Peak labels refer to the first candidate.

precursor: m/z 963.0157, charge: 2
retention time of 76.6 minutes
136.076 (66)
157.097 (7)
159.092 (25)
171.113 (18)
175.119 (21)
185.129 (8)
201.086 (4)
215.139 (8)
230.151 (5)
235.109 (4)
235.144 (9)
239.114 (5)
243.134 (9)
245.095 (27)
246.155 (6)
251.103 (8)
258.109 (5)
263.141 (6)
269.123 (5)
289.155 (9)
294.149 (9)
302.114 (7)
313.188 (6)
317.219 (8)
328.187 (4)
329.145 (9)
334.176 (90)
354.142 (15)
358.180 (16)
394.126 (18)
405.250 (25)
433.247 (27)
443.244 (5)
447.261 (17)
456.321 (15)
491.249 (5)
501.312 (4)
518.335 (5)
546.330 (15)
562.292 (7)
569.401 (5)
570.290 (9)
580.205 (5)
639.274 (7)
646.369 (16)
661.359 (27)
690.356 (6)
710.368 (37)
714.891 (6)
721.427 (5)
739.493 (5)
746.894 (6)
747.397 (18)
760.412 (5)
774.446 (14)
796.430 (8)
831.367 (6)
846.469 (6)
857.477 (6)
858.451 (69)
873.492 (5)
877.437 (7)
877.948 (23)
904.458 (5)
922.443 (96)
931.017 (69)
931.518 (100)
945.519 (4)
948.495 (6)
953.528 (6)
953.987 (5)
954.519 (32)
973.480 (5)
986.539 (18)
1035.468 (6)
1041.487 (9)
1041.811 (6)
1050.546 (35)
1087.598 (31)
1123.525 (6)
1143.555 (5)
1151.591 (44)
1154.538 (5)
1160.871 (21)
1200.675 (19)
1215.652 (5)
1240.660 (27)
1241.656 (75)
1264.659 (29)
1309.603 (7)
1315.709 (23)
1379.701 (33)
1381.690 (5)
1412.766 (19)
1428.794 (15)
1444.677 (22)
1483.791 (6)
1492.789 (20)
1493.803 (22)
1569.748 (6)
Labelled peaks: 175.12 (y(1)) | 246.16 (y(2)) | 710.37 (y(6)) | 922.44 (y(8)) | 1050.55 (y(9)) | 1151.59 (y(10)) | 1264.66 (y(11)) | 1379.70 (y(12)) | 690.36 (y(12)++) | 1492.79 (y(13)) | 746.89 (y(13)++) | 796.43 (y(14)++) | 171.11 (b(2)) | 334.18 (b(3)) | 433.25 (b(4)) | 546.33 (b(5)) | 661.36 (b(6)) | 774.45 (b(7)) | 1215.65 (b(11)) | 646.37 (y(6)-CH4SO) | 858.45 (y(8)-CH4SO) | 986.54 (y(9)-CH4SO) | 1087.60 (y(10)-CH4SO) | 1200.68 (y(11)-CH4SO) | 1315.71 (y(12)-CH4SO) | 1428.79 (y(13)-CH4SO) | 857.48 (b(8)-H2O) | 405.25 (a(4)) | 518.34 (a(5)) | 931.02 (p-CH4SO++) | 185.13 (LA internal) | 215.14 (LT internal) | 230.15 (TK internal) | 235.11 (AY internal) | 235.14 (YV-CO internal) | 263.14 (YV internal) | 328.19 (VLD internal) | 447.26 (AYVL internal) | 491.25 (YVLD internal) | 136.08 (immonium Y) | 931.52 (p-CH4SO++ iso1) | 1493.80 (y(13) iso1)
Matches:
  VAYVLDLTKPDGM[Oxidation]FLAR: 0.99
Formula: C88H141N21O25S; Calculated monoisotopic mass: 1924.0128 Da; Error: +2.1 ppm; Bond coverage: 11 of 16; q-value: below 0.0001; Protein's organism: Paracoccus denitrificans

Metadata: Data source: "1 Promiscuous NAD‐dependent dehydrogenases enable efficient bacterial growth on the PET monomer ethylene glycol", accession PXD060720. The sample under study is from Paracoccus denitrificans SD1. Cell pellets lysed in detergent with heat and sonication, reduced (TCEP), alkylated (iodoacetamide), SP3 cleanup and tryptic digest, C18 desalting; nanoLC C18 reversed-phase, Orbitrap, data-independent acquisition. Experimental condition: material: cells. enzyme=trypsin. Acquisition details: instrument Orbitrap Exploris 480, fragmentation HCD.